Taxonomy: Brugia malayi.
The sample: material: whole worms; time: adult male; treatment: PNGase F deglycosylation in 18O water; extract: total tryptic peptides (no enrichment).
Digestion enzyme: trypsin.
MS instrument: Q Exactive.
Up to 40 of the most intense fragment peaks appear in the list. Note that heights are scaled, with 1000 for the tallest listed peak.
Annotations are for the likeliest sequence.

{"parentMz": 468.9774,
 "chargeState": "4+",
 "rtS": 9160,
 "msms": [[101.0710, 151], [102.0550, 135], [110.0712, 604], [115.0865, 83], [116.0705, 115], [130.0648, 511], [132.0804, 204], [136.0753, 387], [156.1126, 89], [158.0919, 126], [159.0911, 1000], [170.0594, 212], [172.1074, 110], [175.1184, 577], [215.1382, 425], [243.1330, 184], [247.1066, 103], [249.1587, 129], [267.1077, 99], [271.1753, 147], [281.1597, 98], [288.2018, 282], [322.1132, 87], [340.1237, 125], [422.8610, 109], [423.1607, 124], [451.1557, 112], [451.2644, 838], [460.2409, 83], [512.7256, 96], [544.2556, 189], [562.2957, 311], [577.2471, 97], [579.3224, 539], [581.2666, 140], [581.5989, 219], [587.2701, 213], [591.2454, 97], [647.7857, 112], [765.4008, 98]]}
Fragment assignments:
* 159.0911 = W immonium
* 451.2644 = y3
* 110.0712 = H immonium
* 175.1184 = y1
* 579.3224 = y4
* 215.1382 = a2
* 136.0753 = Y immonium
* 562.2957 = y4-NH3
* 288.2018 = y2
* 587.2701 = y14 3+
* 544.2556 = y13 3+
* 243.1330 = b2
* 101.0710 = Q immonium
* 271.1753 = y2-NH3
* 102.0550 = E immonium
* 158.0919 = y1-NH3
* 340.1237 = internal-SDH
* 647.7857 = b11 2+
* 267.1077 = internal-HE
* 765.4008 = y5
* 322.1132 = internal-SDH-H2O
* 460.2409 = y7 2+
Possible identities:
1. LESDHEKDPGWQYLR, almost certain
Modifications: none
Formula: C83H121N23O27
Mass error: +0.1 ppm
Intensity explained: 72%
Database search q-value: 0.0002
Neutral mass: 1871.880 Da
Residues the ladder does not order: S3-D8, P9-G10